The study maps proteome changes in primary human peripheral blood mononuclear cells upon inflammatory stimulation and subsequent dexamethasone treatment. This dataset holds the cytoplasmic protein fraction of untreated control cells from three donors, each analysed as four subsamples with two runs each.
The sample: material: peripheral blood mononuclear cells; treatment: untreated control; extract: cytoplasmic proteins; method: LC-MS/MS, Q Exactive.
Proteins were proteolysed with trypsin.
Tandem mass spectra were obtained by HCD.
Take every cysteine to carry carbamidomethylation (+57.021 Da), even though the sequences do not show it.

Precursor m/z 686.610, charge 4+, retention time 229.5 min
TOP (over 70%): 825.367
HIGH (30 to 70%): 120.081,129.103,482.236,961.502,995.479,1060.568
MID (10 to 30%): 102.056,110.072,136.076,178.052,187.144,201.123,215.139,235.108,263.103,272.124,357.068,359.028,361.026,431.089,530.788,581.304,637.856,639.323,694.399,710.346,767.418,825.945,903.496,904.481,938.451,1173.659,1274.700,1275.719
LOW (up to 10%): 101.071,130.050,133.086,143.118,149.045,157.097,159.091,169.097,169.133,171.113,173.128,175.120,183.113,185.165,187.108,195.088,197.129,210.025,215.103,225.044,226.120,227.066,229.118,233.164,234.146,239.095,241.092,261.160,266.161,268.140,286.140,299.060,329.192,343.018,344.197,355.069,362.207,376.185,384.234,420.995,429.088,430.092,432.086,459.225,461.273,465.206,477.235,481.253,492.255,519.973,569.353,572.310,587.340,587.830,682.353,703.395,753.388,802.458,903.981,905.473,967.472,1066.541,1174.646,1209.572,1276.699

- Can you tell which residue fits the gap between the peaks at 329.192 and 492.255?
  A residue mass of 163.063, that of tyrosine (Y), matches the observed gap of 163.063.

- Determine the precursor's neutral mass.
  With 1.00728 as the proton mass, (m/z − 1.00728) × 4 = 2742.411 Da.

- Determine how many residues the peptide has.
  Peptide length = 24 residues.

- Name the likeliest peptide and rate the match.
  1. [Gln->pyro-Glu]-QRVDVEDLGVDFLTIVGHKFYGPR 99%

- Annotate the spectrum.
  101.071 is Q immonium, 102.056 is E immonium, 110.072 is H immonium, 120.081 is F immonium, 129.103 is internal GV-28, 136.076 is Y immonium, 143.118 is internal LG-28, 157.097 is internal GV, 171.113 is internal LG, 175.120 is y1, 187.108 is internal VD-28, 187.144 is internal LT-28, 195.088 is internal GH, 197.129 is internal LT-18, 201.123 is internal VE-28, 215.103 is internal VD, 215.139 is internal LT, 229.118 is internal VE, 233.164 is internal FL-28, 235.108 is internal DF-28, 261.160 is internal FL, 263.103 is internal DF, 266.161 is internal HK, 268.140 is b2, 272.124 is internal GVD, 286.140 is internal DLG, 329.192 is y3, 344.197 is internal FLT-18, 362.207 is internal FLT, 376.185 is internal DFL, 465.206 is b4-17, 477.235 is internal DFLT, 481.253 is y8^2, 482.236 is b4, 492.255 is y4, 530.788 is y9^2, 581.304 is b5, 637.856 is y11^2, 639.323 is y5, 682.353 is precursor-17^4, 694.399 is y12^2, 710.346 is b6, 767.418 is y6, 825.367 is b7, 903.496 is y16^2, 904.481 is y7, 938.451 is b8, 961.502 is y8, 995.479 is b9, 1060.568 is y9, 1173.659 is y10, 1209.572 is b11, 1274.700 is y11

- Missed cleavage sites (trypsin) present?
  After R2 and K19; 2 in total.

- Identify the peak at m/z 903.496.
  Peak m/z 903.496 -> y16^2: the last 16 residues (GVDFLTIVGHKFYGPR), charge 2+.

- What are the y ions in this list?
  y1, y3, y4, y5, y6, y7, y8, y9, y10, y11, y12 and y16.

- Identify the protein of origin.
  Selenocysteine lyase (SCLY, Q96I15), residues 241 to 264.